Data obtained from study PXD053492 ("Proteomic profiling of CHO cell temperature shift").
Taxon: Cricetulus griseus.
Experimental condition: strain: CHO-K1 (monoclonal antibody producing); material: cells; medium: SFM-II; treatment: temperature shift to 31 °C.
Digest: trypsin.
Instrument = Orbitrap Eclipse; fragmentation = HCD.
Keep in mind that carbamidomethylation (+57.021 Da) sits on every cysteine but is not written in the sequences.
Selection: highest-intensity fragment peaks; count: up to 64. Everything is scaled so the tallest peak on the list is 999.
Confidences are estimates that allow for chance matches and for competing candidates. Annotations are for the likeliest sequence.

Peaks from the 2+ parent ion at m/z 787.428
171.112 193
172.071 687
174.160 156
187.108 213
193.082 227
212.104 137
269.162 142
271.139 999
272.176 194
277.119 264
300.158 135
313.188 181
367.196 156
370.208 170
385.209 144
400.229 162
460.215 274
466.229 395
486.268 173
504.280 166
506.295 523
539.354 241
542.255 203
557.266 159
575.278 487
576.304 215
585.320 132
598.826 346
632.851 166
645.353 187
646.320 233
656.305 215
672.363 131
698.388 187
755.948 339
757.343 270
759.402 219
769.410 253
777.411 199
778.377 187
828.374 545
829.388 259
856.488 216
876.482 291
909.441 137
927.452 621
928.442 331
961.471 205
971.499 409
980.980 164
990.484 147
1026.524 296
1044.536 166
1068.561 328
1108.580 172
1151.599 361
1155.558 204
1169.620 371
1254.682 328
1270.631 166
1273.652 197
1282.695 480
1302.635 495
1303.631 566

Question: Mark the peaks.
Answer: {"y2 +SS": 193.082, "y10": 971.499, "b4": 506.295, "b8": 856.488, "b9++ +D": 486.268, "b10 +P": 1068.561, "b11 +T": 1169.620, "b11++": 585.320, "b12 +L": 1282.695, "b7-H2O++": 370.208, "b11-H2O": 1151.599, "b11-H2O++": 576.304, "b12-H2O++": 632.851, "internal PPGVD": 466.229}

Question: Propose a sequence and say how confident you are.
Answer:
- KYTLPPGVDPTLVSS, fairly confident

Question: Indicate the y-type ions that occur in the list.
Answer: y2 and y10.

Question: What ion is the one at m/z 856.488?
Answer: The peak at m/z 856.488 belongs to b8, i.e. the first 8 residues (KYTLPPGV), charge 1+.

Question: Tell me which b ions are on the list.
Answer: b4, b8, b9, b10, b11 and b12.

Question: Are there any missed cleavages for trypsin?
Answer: Yes, 1: after K1.